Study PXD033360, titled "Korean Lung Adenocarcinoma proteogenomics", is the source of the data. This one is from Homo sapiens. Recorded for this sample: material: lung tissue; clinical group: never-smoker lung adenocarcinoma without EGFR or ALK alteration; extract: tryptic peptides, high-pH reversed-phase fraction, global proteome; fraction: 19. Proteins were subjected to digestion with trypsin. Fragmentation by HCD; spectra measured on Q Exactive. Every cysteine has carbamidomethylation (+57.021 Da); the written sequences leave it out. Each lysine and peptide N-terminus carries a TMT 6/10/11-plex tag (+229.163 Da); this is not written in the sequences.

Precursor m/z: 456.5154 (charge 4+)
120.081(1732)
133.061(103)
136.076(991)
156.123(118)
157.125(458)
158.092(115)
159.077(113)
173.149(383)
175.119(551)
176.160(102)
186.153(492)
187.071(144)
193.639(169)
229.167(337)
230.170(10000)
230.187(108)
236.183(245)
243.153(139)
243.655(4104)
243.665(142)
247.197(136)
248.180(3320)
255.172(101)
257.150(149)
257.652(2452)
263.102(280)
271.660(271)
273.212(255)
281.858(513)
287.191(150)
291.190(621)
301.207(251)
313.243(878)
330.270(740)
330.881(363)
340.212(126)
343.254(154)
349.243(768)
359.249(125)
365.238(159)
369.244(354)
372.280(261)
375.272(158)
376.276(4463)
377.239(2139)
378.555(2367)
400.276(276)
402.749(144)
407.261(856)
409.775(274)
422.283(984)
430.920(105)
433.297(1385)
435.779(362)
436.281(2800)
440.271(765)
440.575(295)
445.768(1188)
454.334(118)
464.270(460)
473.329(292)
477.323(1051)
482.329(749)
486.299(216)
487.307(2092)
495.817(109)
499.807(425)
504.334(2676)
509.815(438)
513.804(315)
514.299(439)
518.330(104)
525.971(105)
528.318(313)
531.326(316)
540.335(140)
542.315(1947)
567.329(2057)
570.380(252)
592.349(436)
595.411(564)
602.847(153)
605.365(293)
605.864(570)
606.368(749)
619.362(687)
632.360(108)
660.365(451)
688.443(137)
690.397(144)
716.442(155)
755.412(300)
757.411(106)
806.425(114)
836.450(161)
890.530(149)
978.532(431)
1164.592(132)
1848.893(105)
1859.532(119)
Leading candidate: FHKFDADQK
Confidence: near certain
Competing matches: none found
Theoretical neutral mass: 1822.0346 Da | Matched intensity: 52% | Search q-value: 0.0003 | Protein: Glycerol-3-phosphate dehydrogenase, mitochondrial (GPD2, P43304) | Position in protein: 632-640 | Species: Homo sapiens
Assigned peaks: {"y1": 376.276, "y2": 504.334, "y3": 619.362, "y4": 690.397, "b1": 377.239, "b2": 514.299, "b2++": 257.652, "b3++": 436.281, "b3+++": 291.190, "b4++": 509.815, "b4+++": 340.212, "b5++": 567.329, "b5+++": 378.555, "b6++": 602.847, "b7++": 660.365, "b7+++": 440.575, "y1-NH3": 359.249, "y2-NH3": 487.307, "a1": 349.243, "a2": 486.299, "immonium F": 120.081, "tag ion": 230.170}